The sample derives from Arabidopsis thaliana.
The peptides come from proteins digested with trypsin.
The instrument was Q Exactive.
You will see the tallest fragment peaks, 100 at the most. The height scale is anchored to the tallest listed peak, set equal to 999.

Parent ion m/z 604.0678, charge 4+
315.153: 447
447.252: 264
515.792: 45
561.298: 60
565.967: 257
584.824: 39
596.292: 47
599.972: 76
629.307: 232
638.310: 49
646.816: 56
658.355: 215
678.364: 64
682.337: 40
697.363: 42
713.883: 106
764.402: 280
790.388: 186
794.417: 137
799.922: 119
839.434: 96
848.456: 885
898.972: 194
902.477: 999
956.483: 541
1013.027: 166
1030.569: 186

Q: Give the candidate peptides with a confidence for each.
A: VSTTLDTPATASTHKPFPAEVSR [99%]

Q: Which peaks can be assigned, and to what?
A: 515.792: y9²⁺, 561.298: y5, 565.967: y16³⁺, 658.355: y6, 678.364: y12²⁺, 713.883: y13²⁺, 764.402: y14²⁺, 799.922: y15²⁺, 839.434: y16-H2O²⁺, 848.456: y16²⁺, 898.972: y17²⁺, 902.477: y8, 956.483: y18²⁺, 1013.027: y19²⁺, 1030.569: y9

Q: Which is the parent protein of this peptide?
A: Glutamyl-tRNA reductase-binding protein, chloroplastic (GLUTRBP, Q9LU39), residues 44 to 66 (not unique: other genes encoding it, 2).

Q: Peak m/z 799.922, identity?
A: m/z 799.922 represents y15²⁺, namely the last 15 residues (ATASTHKPFPAEVSR), charge 2+.